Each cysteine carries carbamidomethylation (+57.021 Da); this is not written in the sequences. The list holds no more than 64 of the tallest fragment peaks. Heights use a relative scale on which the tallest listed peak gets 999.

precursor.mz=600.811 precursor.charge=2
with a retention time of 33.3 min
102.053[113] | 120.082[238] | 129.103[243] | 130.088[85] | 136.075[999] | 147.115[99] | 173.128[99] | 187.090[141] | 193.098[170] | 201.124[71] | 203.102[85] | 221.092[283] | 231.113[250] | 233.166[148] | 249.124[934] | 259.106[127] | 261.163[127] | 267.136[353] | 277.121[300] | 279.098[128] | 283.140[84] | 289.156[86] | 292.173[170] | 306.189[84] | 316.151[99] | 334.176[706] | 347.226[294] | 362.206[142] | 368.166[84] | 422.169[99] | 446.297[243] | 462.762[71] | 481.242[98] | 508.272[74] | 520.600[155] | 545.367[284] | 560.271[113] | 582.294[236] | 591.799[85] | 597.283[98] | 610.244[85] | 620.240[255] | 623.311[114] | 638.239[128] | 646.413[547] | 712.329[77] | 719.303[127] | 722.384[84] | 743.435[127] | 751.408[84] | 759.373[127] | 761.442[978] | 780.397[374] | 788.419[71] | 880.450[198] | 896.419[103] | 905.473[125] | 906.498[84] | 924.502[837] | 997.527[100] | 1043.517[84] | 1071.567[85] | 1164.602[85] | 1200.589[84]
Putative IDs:
1. EFYDTVVTVK [99%]
Chemical formula: C56H85N11O18
Theoretical neutral mass: 1199.6074 Da
Cleavages seen: 8 of 9
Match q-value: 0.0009
Species: Ornithodoros moubata
Measured neutral mass: 1199.607 Da
Order not fixed by the main ion series: T8-V9
Assignments: y1 +K (147.115); y3 +TV (347.226); y4 +V (446.297); y5 +V (545.367); y6 +T (646.413); y7 +D (761.442); y8 +Y (924.502); y8^2 (462.762); y9 +F (1071.567); b2 +EF (277.121); y1-H2O (129.103); y1-NH3 (130.088); y7-H2O (743.435); y8-H2O (906.498); b2-H2O (259.106); b3-H2O (422.169); b5-H2O (638.239); a1 (102.053); a2 (249.124); parent-H2O^2 (591.799); TV-CO internal (173.128); TV internal (201.124); YD internal (279.098); DTV internal (316.151); immonium F (120.082); immonium Y (136.075)

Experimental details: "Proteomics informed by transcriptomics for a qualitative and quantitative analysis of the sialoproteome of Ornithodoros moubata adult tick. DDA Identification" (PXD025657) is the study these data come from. The sample analysed here came from Ornithodoros moubata. Sample conditions: material: saliva; time: adult. The digest was prepared with trypsin. Acquired on TripleTOF 6600.